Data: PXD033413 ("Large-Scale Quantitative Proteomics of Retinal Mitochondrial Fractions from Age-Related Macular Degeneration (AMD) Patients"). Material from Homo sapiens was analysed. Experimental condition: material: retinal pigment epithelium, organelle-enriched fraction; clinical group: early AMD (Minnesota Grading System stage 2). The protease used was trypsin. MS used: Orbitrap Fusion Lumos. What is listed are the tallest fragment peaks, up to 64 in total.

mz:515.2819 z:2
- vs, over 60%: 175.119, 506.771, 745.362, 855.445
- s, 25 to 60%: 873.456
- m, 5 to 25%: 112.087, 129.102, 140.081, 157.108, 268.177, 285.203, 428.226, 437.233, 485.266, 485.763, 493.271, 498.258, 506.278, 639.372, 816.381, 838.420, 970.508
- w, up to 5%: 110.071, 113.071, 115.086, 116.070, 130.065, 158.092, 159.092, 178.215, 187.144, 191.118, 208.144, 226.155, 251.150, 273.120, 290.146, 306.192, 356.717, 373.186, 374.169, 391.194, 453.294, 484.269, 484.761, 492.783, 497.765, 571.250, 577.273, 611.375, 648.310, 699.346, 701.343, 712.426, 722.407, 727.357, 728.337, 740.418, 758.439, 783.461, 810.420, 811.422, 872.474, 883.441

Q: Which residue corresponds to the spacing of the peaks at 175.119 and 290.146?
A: Measured gap 115.027 versus residue mass 115.027: a match to aspartate (D).

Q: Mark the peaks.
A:
mz,ion
112.087,imm R-NH3
157.108,y1-H2O
158.092,y1-NH3
159.092,imm W
175.119,y1
226.155,int(KP)
268.177,b2-NH3
273.120,y2-NH3
285.203,b2
290.146,y2
373.186,y6++
374.169,y3-NH3
391.194,y3
428.226,b7++
437.233,y7++
453.294,b4
506.278,prec-H2O++
506.771,prec-NH3++
571.250,int(PAWTD)
577.273,y4
611.375,a5
639.372,b5
648.310,y5
712.426,a6
722.407,b6-H2O
727.357,y6-H2O
728.337,y6-NH3
740.418,b6
745.362,y6
838.420,b7-NH3
855.445,b7
873.456,y7

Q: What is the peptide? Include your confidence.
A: RKPAWTDR
Conf.: confident